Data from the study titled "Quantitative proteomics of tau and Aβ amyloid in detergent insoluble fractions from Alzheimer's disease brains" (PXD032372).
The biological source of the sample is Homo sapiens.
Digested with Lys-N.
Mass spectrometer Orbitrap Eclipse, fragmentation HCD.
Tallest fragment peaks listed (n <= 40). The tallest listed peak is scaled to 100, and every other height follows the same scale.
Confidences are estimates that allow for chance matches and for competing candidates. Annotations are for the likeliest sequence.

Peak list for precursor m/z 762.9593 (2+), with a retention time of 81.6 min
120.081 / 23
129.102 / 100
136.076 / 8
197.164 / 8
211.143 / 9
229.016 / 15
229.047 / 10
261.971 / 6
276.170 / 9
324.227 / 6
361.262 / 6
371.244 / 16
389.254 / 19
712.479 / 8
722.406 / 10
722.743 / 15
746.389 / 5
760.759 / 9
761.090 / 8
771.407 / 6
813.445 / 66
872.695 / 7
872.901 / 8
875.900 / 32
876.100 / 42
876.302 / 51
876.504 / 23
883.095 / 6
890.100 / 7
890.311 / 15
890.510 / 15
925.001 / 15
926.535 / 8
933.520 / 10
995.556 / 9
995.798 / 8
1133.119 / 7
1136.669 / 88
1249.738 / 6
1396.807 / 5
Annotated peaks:
mz,ion
813.445,y7
926.535,y8 +I
1136.669,y10 +PL
1249.738,y11 +I
1396.807,y12 +F
276.170,b2 +KF
389.254,b3 +I
712.479,b6 +PLI
371.244,b3-H2O
361.262,a3
324.227,IPL internal
120.081,Imm-F
Candidates:
  KFIPLIPIPERTT (confidence 0.90)
Modifications: none | Chemical formula: C73H121N17O18 | Precursor error: -2.3 ppm | Bond coverage: 5 of 12 | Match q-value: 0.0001